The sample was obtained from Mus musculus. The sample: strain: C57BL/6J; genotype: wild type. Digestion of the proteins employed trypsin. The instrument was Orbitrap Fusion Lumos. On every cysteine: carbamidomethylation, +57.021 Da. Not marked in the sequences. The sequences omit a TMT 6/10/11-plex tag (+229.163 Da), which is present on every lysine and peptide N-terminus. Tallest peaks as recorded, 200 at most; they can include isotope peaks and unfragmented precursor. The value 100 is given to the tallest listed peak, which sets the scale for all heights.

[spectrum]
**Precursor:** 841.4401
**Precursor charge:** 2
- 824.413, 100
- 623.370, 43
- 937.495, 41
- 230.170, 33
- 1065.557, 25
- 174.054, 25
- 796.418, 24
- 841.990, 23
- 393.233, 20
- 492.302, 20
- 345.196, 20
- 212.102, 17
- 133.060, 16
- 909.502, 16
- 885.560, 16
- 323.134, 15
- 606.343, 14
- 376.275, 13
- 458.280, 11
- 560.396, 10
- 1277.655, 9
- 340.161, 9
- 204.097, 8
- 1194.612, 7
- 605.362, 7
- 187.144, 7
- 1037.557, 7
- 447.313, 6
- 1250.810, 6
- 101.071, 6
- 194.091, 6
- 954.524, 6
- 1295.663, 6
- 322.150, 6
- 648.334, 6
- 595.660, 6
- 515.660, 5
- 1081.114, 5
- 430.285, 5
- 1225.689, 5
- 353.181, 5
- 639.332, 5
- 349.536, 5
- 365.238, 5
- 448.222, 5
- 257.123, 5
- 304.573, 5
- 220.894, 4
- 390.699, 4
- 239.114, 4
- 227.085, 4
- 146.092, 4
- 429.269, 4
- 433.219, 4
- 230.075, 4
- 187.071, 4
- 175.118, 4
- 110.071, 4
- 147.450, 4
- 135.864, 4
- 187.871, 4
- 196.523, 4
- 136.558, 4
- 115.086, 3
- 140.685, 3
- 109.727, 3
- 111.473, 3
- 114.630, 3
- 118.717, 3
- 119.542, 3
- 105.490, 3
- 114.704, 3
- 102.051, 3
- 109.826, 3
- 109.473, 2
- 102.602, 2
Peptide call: YVNW[Dioxidation]IQQTIAAN
Confidence: strong, 90%
Modifications: dioxidation on W4; Elemental formula: C73[13C]4H117N18[15N]O23; Bond coverage: 8 of 11; Measured neutral mass: 1680.866 Da; Order not fixed by the main ion series: Q7-A10
Peak identities: Imm-Q at 101.071 | y1+ at 133.060 | y2-NH3+ at 187.071 | y2+ at 204.097 | whole tag at 230.170 | y3-H2O+ at 257.123 | a1+ at 365.238 | b1+ at 393.233 | b2+ at 492.302 | b3+ at 606.343 | a4+ at 796.418 | b4+ at 824.413 | a5+ at 909.502 | b5+ at 937.495 | a6+ at 1037.557 | b6+ at 1065.557